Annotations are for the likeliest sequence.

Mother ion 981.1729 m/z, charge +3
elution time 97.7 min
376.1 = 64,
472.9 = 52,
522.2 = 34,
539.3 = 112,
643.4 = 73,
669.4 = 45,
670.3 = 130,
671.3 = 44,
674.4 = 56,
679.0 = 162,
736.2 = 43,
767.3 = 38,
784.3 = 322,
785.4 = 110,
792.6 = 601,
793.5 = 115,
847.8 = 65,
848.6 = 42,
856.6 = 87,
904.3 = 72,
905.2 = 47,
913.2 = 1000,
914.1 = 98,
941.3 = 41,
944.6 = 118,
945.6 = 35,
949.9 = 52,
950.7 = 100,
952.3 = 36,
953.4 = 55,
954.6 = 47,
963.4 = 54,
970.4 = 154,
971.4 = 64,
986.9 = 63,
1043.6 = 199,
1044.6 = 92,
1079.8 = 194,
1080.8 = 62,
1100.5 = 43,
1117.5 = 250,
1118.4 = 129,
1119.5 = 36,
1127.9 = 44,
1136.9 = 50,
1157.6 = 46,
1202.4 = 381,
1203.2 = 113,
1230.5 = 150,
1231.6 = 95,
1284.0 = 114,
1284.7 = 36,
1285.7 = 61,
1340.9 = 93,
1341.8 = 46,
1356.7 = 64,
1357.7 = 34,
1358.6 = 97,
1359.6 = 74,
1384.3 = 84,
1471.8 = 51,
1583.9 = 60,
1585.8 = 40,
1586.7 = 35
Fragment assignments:
- 376.1: y3 +NSR
- 539.3: y4 +Y
- 670.3: y5 +M
- 784.3: y6 +N
- 970.4: y7 +W
- 1117.5: y8 +F
- 1230.5: y9 +L
- 1358.6: y10 +Q
- 1471.8: y11 +L
- 1585.8: y12 +N
- 949.9: y15^2 +NQA
- 674.4: b3 +[+304.2071]-QQI
- 944.6: b6 +GNV
- 1043.6: b7 +V
- 1157.6: b8 +N
- 1285.7: b9 +Q
- 1356.7: b10 +A
- 679.0: b10^2
- 1583.9: b12 +NL
- 792.6: b12^2
- 856.6: b13^2 +Q
- 913.2: b14^2 +L
- 1079.8: b16^2 +FW
- 1202.4: b18^2 +NM
- 1284.0: b19^2 +Y
- 1340.9: b20^2 +N
- 1384.3: b21^2 +S
- 522.2: y4-NH3
- 767.3: y6-NH3
- 952.3: y7-H2O
- 953.4: y7-NH3
- 1100.5: y8-NH3
- 671.3: y5 isotope
- 785.4: y6 isotope
- 945.6: b6 isotope
- 971.4: y7 isotope
- 1044.6: b7 isotope
- 1118.4: y8 isotope
- 1231.6: y9 isotope
- 1357.7: b10 isotope
- 1359.6: y10 isotope
- 1586.7: y12 isotope
Proposed sequence: [+304.2071]-QQIGNVVNQANLQLFWNMYNSR
ID confidence: secure
PTMs: a TMTpro tag on the N-terminus
Monoisotopic mass: 2940.4989 Da
Precursor mass error: -0.7 ppm
Share of listed intensity explained: 81%
Backbone bonds with an ion: 17 of 21
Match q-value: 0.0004
Species: Homo sapiens
Measured neutral mass: 2940.497 Da

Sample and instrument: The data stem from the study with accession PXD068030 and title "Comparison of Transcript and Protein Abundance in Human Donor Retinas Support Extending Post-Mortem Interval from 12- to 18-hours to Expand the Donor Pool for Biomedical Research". Source species: Homo sapiens. Experimental condition: material: retina (macular punch inferior to fovea); mixed in multiplex: post-mortem interval 12 h and 18 h, 7 donors; fraction: high pH fraction 34% acetonitrile. Digestion of the proteins employed trypsin. Tandem mass spectra were obtained on Orbitrap Eclipse by means of CID fragmentation. Fragment m/z values are accurate only to about 0.5.